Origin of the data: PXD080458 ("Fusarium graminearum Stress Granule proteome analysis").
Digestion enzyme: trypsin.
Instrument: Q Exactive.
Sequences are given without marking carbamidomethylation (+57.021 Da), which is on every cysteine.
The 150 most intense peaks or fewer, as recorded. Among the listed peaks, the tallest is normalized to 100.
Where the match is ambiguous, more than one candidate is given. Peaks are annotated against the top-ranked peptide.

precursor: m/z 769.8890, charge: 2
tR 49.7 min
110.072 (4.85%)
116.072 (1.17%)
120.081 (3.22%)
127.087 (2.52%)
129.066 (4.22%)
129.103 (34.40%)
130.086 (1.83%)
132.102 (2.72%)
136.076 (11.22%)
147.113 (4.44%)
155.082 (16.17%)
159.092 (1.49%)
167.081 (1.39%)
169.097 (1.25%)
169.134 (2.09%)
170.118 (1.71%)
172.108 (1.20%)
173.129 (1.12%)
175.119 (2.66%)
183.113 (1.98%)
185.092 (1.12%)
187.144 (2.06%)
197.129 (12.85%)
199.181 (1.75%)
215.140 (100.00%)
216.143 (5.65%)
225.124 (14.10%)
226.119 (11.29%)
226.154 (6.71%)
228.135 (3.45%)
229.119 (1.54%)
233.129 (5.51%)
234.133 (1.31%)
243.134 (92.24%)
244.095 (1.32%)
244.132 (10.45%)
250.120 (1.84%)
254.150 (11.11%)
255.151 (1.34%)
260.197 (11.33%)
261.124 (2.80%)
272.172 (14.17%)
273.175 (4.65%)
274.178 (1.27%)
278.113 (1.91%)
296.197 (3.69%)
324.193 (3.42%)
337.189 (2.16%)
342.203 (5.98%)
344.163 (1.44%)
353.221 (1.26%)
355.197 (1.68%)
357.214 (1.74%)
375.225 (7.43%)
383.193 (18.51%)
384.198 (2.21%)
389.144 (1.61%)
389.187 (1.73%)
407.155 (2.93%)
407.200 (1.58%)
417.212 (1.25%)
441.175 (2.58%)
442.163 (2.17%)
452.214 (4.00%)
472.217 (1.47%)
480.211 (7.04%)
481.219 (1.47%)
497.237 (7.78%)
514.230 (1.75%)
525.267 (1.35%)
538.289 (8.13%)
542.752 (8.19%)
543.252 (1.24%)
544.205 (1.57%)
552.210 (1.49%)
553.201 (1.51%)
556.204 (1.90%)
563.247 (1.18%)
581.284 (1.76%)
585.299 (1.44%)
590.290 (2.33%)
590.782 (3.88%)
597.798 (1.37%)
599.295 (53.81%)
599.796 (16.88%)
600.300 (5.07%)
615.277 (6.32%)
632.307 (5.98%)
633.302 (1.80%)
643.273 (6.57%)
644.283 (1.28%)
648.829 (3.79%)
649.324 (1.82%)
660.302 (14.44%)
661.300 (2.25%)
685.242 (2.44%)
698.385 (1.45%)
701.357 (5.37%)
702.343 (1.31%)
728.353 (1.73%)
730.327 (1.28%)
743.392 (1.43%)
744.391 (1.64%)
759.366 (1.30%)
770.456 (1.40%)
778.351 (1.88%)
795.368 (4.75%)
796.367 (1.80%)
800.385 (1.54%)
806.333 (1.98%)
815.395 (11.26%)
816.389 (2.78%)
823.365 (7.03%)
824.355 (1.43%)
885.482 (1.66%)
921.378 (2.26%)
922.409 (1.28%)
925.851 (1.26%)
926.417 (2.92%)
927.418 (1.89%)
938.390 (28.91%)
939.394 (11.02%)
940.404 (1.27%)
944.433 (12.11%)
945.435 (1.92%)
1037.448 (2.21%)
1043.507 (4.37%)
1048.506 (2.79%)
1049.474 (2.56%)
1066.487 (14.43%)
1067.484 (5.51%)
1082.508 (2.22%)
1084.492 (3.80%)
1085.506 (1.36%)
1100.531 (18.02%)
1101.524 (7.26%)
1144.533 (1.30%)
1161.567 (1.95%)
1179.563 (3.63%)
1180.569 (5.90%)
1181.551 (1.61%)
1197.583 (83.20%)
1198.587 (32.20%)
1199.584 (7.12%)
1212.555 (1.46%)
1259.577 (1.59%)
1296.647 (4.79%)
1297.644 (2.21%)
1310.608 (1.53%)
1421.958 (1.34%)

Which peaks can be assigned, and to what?
y1 +L = 132.102, y2 +K = 260.197, y3 +D = 375.225, y4 +Y = 538.289, y5 +Y = 701.357, y6 +N = 815.395, y7 +E = 944.433, y8 +V = 1043.507, y9 +G = 1100.531, y10 +P = 1197.583, y10^2+ = 599.295, y11 +V = 1296.647, y11^2+ = 648.829, b2 +EI = 243.134, b3 +V = 342.203, y3-18 = 357.214, y9-18 = 1082.508, y10-18 = 1179.563, y10-18^2+ = 590.290, y10-17^2+ = 590.782, b2-18 = 225.124, b3-18 = 324.193, a2 = 215.140, PG-28 internal = 127.087, PG internal = 155.082, VP-28 internal = 169.134, VP internal = 197.129, VE internal = 229.119, EN internal = 244.095, DK internal = 244.132, NY-28 internal = 250.120, VPG internal = 254.150, NY internal = 278.113, VPGV internal = 353.221, PGVE internal = 383.193, ENY-18 internal = 389.144, ENY internal = 407.155, NYY internal = 441.175, YYD internal = 442.163, PGVEN internal = 497.237, NYYD internal = 556.204, PGVENY internal = 660.302, immonium Y = 136.076, a2 iso1 = 216.143, VPG internal iso1 = 255.151, PGVE internal iso1 = 384.198, y10^2+ iso1 = 599.796, y10^2+ iso2 = 600.300, PGVENY internal iso1 = 661.300, y7 iso1 = 945.435, y10 iso1 = 1198.587, y10 iso2 = 1199.584, y11 iso1 = 1297.644

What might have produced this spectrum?
EIVPGVENYYDKL (prob. 99%)

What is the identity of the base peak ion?
m/z 215.140 is a2: the first 2 residues (EI), charge 1+, minus CO.

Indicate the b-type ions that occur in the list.
b2 and b3.

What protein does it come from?
Elongation factor 2 (FUG_LOCUS187912, A0A2H3G3C5, Gibberella zeae), residues 832 to 844.